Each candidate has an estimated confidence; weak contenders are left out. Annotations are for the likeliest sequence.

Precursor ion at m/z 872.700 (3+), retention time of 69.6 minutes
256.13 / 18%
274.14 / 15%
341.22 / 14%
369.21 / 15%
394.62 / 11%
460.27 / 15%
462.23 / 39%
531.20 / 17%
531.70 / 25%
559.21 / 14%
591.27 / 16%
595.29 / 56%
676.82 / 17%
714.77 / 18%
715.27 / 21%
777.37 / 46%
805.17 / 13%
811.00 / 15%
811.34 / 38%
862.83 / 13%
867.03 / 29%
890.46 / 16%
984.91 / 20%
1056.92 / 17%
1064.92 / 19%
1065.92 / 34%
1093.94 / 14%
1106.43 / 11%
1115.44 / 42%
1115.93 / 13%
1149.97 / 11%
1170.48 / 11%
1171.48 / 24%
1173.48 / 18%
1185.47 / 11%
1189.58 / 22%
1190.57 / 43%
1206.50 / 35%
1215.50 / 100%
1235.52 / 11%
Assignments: no ion series assigned
Peptide candidates: no confident match

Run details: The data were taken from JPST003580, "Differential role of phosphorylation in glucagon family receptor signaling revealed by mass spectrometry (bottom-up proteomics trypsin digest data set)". organism=Homo sapiens. Recorded for this sample: strain: FreeStyle 293-F; material: cells; treatment: vehicle (DMSO); time: 10 min. Proteins were subjected to digestion with trypsin.